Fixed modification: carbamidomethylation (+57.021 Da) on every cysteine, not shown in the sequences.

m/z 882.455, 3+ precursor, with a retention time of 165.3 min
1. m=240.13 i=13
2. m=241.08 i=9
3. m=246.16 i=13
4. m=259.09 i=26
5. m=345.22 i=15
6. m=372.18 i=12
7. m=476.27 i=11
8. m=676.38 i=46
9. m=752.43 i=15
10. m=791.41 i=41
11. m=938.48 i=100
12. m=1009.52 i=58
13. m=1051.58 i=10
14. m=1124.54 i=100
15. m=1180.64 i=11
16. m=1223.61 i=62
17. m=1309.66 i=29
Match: VEKPQAVDALEEIVDAFDSIMVAR (0.98)
PTMs: none
Formula: C116H189N29O39S
Matched intensity: 78%
Bond coverage: 11 of 23
Precursor neutral mass: 2644.343 Da
Order not fixed by the main ion series: V1-V7, D8-L10, A16-F17, S19-I20, A23-R24
Fragment ions: 246.16 is y2 | 345.22 is y3 | 476.27 is y4 | 676.38 is y6 | 791.41 is y7 | 1009.52 is y9 | 1124.54 is y10 | 1223.61 is y11 | 752.43 is b7 | 1051.58 is b10 | 1309.66 is b12 | 241.08 is int. EE-H2O | 259.09 is int. EE | 372.18 is int. LEE

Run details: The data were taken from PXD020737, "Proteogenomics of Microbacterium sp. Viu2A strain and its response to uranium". The sample material stems from Microbacterium sp. Conditions of this sample: strain: Viu2A. Proteins were cut into peptides with trypsin. Recorded on Q Exactive HF.